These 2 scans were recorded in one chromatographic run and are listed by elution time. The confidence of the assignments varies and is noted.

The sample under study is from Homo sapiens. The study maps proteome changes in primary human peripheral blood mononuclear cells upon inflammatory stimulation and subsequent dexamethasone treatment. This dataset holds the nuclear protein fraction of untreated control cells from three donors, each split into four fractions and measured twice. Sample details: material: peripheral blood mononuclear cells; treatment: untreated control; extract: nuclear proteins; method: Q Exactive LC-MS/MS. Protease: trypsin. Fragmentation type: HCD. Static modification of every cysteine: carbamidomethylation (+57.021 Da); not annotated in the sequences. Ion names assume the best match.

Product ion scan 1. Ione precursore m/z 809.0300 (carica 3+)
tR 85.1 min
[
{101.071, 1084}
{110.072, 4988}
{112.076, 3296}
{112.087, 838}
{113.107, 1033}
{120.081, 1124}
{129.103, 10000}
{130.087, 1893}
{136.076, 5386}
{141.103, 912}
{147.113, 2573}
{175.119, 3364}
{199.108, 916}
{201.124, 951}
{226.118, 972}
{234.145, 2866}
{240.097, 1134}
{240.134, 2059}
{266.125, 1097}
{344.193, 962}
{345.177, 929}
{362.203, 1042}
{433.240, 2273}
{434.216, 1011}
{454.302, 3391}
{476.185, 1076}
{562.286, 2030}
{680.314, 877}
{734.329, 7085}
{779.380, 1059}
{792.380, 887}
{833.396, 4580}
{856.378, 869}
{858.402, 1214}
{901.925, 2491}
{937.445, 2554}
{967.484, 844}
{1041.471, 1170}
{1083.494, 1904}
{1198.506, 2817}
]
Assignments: immonium Q = 101.071; immonium H = 110.072; y1-H2O = 129.103; y1-NH3 = 130.087; immonium Y = 136.076; y1 = 147.113; y2 = 234.145; b2 = 266.125; y3-H2O = 344.193; y3-NH3 = 345.177; y3 = 362.203; y4 = 433.240; y5 = 562.286; y7 = 734.329; y8 = 833.396
First choice: HQGVMVGMGQKDCYVGDEAQSK with an M+1 precursor
How sure: 90%
Mods: only the fixed ones | Explained intensity: 56% | Protein match: Beta-actin-like protein 2 (ACTBL2, Q562R1) | Taxon: Homo sapiens | Residues the ladder does not order: H1-Q2, G3-Y14, G16-D17

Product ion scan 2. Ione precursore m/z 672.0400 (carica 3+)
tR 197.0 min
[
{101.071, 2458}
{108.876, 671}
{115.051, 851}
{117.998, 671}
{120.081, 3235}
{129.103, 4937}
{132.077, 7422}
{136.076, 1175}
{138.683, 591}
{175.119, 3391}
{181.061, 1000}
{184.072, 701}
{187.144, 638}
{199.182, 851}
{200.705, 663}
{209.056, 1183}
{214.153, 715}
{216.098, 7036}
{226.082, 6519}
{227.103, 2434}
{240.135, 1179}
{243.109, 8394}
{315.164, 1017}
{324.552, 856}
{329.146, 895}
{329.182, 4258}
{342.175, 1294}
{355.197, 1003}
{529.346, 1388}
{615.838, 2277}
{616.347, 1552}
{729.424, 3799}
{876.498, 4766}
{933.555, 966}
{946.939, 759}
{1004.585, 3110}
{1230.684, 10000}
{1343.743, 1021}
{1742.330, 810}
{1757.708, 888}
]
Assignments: immonium Q = 101.071; immonium F = 120.081; y1 = 175.119; int(SQ) = 216.098; b2-NH3 = 226.082; int(PE) = 227.103; b2 = 243.109; int(QVS) = 315.164; int(AEQ) = 329.146; int(SQL) = 329.182; b3 = 342.175; int(PEK) = 355.197; y4 = 529.346; y10(2+) = 615.838; y6 = 729.424; y7 = 876.498; y8 = 1004.585; y10 = 1230.684
First choice: NQVSQLLPEKFAEQLIR with an M+1 precursor
How sure: 70%
Close rivals: NQVSQ[Deamidated]LLPEKFAEQLIR (15%)
Protein match: Deoxynucleoside triphosphate triphosphohydrolase SAMHD1 (SAMHD1, Q9Y3Z3) | Taxon: Homo sapiens